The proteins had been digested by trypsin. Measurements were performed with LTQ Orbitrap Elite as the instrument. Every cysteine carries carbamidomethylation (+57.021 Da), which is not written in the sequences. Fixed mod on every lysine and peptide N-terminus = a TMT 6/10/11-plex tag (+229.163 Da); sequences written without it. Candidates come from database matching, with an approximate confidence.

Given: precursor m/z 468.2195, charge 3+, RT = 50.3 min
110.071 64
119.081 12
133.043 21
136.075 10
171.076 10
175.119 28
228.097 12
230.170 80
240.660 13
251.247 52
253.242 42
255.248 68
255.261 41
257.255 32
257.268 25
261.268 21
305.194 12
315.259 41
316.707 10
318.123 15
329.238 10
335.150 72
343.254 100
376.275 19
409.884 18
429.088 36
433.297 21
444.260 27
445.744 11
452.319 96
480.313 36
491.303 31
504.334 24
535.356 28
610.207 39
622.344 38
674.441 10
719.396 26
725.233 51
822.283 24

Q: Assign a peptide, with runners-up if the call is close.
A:
1. LHTPDCDCR: very high, 99%

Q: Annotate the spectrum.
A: Imm-H at 110.071 | Imm-C(cam) at 133.043 | y1 at 175.119 | whole tag at 230.170 | b2²⁺ at 240.660 | a1 at 315.259 | y2-NH3 at 318.123 | y2 at 335.150 | b1 at 343.254 | a2 at 452.319 | b2 at 480.313 | y4 at 610.207 | y5 at 725.233 | y6 at 822.283

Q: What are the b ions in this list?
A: b1 and b2.

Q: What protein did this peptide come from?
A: Betaine-homocysteine methyltransferase (A0A3Q2E172), residues 256 to 264 (not unique: other genes encoding it, 1).

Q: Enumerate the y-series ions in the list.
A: y1, y2, y4, y5 and y6.

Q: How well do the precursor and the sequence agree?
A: The mass error is +2.5 ppm, as the calculated m/z is 468.2183.